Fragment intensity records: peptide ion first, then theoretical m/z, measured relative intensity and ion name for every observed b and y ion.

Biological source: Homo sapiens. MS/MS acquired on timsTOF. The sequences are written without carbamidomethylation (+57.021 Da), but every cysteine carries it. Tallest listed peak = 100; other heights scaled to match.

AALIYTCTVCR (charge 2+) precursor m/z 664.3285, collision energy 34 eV
256.166=48 [b3+]
335.150=27 [y2+]
369.250=35 [b4+]
434.218=51 [y3+]
532.313=19 [b5+]
535.266=46 [y4+]
633.361=34 [b6+]
695.296=52 [y5+]
796.344=100 [y6+]
959.407=72 [y7+]
1072.491=21 [y8+]
1185.575=29 [y9+]

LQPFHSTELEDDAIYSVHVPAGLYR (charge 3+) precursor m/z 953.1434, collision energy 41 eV
339.203=80 [b3+]
456.756=83 [y8++]
506.290=93 [y9++]
623.330=97 [b5+]
631.338=100 [y11++]
676.378=68 [y6+]
687.880=71 [y12++]
710.362=79 [b6+]
742.339=73 [b13++]
775.446=46 [y7+]
880.412=29 [b15++]
912.505=55 [y8+]
923.928=79 [b16++]
940.452=54 [b8+]
1041.992=48 [b18++]
1053.536=27 [b9+]
1091.526=90 [b19++]
1118.050=41 [y20++]
1182.579=30 [b10+]
1186.579=50 [y21++]
1261.669=26 [y11+]
1308.640=61 [y23++]
1483.670=28 [b13+]

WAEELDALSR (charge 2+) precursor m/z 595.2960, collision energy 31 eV
387.166=64 [b3+]
446.272=44 [y4+]
516.209=70 [b4+]
561.299=57 [y5+]
629.293=54 [b5+]
674.383=93 [y6+]
803.426=100 [y7+]
932.468=54 [y8+]
1003.505=47 [y9+]

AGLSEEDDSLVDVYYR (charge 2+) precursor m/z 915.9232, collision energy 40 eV
329.182=100 [b4+]
338.182=93 [y2+]
458.225=78 [b5+]
501.246=71 [y3+]
587.267=66 [b6+]
600.314=76 [y4+]
702.294=53 [b7+]
715.341=69 [y5+]
814.409=83 [y6+]
817.321=47 [b8+]
904.353=50 [b9+]
927.493=33 [y7+]
1014.525=84 [y8+]
1017.437=48 [b10+]
1116.505=55 [b11+]
1129.552=38 [y9+]
1231.532=48 [b12+]
1244.579=43 [y10+]
1330.601=26 [b13+]
1373.622=54 [y11+]
1502.665=26 [y12+]